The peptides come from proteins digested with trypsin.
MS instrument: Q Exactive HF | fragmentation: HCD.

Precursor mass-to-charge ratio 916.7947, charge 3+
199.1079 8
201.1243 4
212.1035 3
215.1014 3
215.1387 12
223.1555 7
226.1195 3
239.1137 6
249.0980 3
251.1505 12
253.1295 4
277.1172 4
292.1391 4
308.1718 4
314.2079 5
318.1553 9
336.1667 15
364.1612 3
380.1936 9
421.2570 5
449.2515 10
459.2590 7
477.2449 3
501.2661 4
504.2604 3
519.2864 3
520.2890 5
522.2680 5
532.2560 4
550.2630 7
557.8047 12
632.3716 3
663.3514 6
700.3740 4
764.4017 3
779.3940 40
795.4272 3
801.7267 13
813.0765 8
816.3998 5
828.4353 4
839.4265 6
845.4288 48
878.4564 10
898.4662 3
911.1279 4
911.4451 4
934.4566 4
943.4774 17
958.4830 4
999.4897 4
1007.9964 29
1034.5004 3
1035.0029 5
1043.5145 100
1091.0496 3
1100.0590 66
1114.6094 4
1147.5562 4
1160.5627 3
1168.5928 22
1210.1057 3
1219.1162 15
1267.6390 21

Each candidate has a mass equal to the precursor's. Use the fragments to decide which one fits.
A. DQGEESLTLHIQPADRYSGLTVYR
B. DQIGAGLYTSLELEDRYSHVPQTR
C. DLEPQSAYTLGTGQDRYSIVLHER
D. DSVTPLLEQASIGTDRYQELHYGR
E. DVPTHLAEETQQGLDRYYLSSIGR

E: DVPTHLAEETQQGLDRYYLSSIGR. Tally of matched b and y ions: 4 for A, 0 for B, 0 for C, 1 for D and 18 for E.

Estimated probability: 0.99
Fragment annotation:
PT internal	199.1079
LS internal	201.1243
b(2)	215.1014
HL-CO internal	223.1555
TH internal	239.1137
HL internal	251.1505
y(6)-NH3 2+	308.1718
PTH-H2O internal	318.1553
PTH internal	336.1667
PTHL internal	449.2515
y(5)	519.2864
PTHLA internal	520.2890
a(5)	522.2680
b(5)-H2O	532.2560
b(5)	550.2630
y(9) 2+	557.8047
y(6)	632.3716
b(6)	663.3514
y(12) 2+	700.3740
y(13) 2+	764.4017
y(7)	795.4272
y(21) 3+	813.0765
y(14) 2+	828.4353
b(8)-H2O	845.4288
y(23) 3+	878.4564
precursor-NH3 3+	911.1279
y(16)-H2O 2+	934.4566
y(16) 2+	943.4774
y(17)-NH3 2+	999.4897
y(17) 2+	1007.9964
y(18)-H2O 2+	1034.5004
y(18)-NH3 2+	1035.0029
y(18) 2+	1043.5145
y(19)-H2O 2+	1091.0496
y(19) 2+	1100.0590
y(9)	1114.6094
y(20) 2+	1168.5928
y(21)-H2O 2+	1210.1057
y(21) 2+	1219.1162
y(22) 2+	1267.6390